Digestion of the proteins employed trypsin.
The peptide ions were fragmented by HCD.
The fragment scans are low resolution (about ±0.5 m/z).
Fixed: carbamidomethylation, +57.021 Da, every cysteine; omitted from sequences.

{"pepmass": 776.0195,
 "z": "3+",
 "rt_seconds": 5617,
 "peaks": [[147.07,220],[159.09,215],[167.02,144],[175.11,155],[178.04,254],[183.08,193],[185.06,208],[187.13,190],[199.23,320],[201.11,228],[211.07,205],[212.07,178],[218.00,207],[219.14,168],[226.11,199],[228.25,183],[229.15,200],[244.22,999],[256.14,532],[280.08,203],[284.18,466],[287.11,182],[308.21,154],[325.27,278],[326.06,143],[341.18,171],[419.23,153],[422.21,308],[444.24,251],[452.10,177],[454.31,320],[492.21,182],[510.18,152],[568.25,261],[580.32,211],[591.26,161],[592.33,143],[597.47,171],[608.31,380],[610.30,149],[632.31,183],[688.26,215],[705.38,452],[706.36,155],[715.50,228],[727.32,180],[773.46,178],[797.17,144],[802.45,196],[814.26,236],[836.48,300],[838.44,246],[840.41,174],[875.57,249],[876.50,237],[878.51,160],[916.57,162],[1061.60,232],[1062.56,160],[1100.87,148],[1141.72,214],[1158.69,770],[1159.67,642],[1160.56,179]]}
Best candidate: GCCFDSSVVGVPWCFNPLPK (0.99)
Formula: C104H152N26O29S3; Calculated mass: 2325.0381 Da; Error: -0.6 ppm; Cleavages seen: 10 of 19; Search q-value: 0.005; Measured neutral mass: 2325.037 Da
Peak labels: y_1 (147.07), imm W (159.09), y_2 (244.22), y_4 (454.31), y_5 (568.25), y_6 (715.50), b_6 (727.32), b_7 (814.26), y_7 (875.57), y_8 (1061.60), y_8 iso1 (1062.56), y_9 (1158.69), y_9 iso1 (1159.67)